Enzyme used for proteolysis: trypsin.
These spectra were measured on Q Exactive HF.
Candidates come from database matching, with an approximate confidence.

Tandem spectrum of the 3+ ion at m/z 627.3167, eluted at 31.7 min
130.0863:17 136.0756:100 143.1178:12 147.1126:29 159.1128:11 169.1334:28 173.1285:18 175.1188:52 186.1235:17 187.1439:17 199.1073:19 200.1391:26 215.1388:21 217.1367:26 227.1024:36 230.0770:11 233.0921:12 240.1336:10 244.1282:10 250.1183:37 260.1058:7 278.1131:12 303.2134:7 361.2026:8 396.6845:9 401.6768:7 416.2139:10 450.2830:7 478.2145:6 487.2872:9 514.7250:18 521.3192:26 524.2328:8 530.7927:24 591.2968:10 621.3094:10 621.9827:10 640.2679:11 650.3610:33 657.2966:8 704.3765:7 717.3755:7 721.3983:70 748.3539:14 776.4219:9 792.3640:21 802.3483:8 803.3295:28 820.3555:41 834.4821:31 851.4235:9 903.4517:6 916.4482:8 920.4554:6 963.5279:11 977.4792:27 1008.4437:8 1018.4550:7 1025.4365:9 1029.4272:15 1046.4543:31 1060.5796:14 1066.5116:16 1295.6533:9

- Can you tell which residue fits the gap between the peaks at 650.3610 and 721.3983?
  The step is 71.0373; alanine (A) has residue mass 71.0371 and matches it.

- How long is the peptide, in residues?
  Length: 16 residues.

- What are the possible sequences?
  QADREGYPEIAEAFKR
Confidence: very strong, 99%

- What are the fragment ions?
  imm(Y) 136.08
y(6) 721.40
y(1) 175.12
b(7) 820.36
internal PE 227.10
y(5) 650.36
b(9) 1046.45
y(7) 834.48
b(7)-NH3 803.33
y(4) 521.32
y(9)++ 530.79
a(7) 792.36
internal PE-CO 199.11
b(9)-H2O++ 514.73
b(9)-NH3 1029.43
y(9) 1060.58
b(6)-NH3 640.27
y(8) 963.53
parent-H2O+++ 621.31
b(6) 657.30
b(7)-H2O 802.35
y(6)++ 361.20
y(3) 450.28
y(6)-NH3 704.38
b(7)-H2O++ 401.68
y(2) 303.21
a(9) 1018.46

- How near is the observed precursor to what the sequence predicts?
  The calculated m/z is 627.3148, so the error is +3.1 ppm.

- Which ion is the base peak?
  The peak at m/z 136.0756 is the ion imm(Y), which here means the immonium ion of tyrosine.

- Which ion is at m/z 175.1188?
  m/z 175.1188 is identified as y(1), representing the last residue (R), charge 1+.

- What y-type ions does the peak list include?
  y1, y2, y3, y4, y5, y6, y7, y8 and y9.